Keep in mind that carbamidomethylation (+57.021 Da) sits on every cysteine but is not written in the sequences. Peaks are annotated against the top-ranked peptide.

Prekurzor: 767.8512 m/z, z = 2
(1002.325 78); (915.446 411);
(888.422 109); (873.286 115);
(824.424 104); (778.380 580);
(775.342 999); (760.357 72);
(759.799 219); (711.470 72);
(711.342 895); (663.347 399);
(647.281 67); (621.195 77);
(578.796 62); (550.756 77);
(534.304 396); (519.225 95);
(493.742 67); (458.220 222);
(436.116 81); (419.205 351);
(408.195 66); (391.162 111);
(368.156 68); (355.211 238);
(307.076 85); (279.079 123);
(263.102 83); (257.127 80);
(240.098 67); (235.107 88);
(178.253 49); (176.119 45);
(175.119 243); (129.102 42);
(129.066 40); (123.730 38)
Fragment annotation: 175.12 y1; 419.21 y3; 775.34 y7; 888.42 y8; 263.10 b2; 391.16 b3; 519.23 b4; 647.28 b5; 760.36 b6; 355.21 y3-CH4SO; 711.34 y7-CH4SO; 824.42 y8-CH4SO; 235.11 a2
Candidate sequences:
1. DFQQQLPSGDPM(ox)R - 0.99
Modified residues: oxidation on M12
Elemental formula: C64H99N19O23S
Calculated mass: 1533.6882 Da
Mass error: -0.2 ppm
Explained intensity: 49%
Observed mass: 1533.688 Da

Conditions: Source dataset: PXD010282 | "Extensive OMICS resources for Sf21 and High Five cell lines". The study's record names Spodoptera frugiperda and Trichoplusia ni. The proteins had been digested by trypsin. Note that fragments of known charge are reported as if singly charged.